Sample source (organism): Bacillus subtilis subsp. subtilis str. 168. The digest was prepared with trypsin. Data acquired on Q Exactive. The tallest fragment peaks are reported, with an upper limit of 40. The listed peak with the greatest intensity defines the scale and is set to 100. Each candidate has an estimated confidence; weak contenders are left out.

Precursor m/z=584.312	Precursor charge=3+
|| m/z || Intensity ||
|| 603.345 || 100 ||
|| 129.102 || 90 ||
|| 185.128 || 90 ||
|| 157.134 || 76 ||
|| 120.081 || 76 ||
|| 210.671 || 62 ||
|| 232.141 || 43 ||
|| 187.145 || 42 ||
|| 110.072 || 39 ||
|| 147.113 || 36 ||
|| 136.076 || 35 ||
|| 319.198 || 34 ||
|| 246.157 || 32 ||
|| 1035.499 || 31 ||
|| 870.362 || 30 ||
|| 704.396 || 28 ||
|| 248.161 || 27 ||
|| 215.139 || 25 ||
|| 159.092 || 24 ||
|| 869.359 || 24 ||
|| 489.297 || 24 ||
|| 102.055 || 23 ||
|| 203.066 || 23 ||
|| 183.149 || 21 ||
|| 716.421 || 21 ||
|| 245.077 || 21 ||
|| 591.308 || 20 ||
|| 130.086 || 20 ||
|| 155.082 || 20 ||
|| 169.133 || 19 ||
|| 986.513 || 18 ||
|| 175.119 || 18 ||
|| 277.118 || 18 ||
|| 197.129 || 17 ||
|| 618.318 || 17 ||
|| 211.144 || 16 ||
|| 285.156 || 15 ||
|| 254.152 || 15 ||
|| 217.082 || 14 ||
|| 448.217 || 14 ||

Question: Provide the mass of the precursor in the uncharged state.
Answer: The expression (m/z − 1.00728) × 3 evaluates to 1749.914 Da.

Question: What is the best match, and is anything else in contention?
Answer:
#1 KSVFEISDEINGLATK (99%)

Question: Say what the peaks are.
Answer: imm. E at 102.055 | imm. F at 120.081 | y(1)-H2O at 129.102 | y(1)-NH3 at 130.086 | y(1) at 147.113 | y(2) at 248.161 | internal ING at 285.156 | y(3) at 319.198 | y(5) at 489.297 | b(5) at 591.308 | y(6) at 603.345 | b(6) at 704.396 | y(7) at 716.421 | b(9) at 1035.499

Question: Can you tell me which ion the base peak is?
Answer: The signal at m/z 603.345 corresponds to y(6), namely the last 6 residues (NGLATK), charge 1+.